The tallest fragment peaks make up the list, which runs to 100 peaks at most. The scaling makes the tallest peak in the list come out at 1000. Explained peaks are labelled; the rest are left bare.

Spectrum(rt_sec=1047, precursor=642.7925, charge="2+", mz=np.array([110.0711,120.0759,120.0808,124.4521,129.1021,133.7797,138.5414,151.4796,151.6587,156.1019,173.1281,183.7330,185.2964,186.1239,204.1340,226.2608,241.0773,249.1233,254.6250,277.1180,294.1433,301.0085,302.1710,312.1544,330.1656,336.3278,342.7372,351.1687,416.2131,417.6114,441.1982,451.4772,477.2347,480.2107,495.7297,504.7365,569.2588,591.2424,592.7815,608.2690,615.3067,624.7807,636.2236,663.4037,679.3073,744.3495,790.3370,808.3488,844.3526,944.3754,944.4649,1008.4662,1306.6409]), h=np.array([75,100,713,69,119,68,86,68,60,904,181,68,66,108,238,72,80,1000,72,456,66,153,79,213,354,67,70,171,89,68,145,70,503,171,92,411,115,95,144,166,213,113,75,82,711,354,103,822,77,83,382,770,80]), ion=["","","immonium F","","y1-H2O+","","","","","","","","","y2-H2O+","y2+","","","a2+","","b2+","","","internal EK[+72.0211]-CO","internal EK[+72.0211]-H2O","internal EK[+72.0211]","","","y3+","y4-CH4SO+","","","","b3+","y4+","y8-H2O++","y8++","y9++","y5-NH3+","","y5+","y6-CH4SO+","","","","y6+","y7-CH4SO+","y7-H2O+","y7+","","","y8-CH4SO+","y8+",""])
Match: FEK[+72.0211]EAQEM[+15.9949]GK (probable, 90%)
Elemental formula: C54H85N13O21S | Calculated monoisotopic mass: 1283.5704 Da | Precursor mass error: +0.1 ppm | Explained intensity: 72% | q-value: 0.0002 | Neutral mass: 1283.570 Da

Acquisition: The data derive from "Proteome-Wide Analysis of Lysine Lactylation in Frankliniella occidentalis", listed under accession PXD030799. Sample source (organism): Frankliniella sp. BIOUG14947-G11. Experimental condition: material: whole insect; extract: anti-lactyllysine immunoaffinity enrichment. Digestion: trypsin. Recorded with HCD fragmentation (instrument: Q Exactive HF).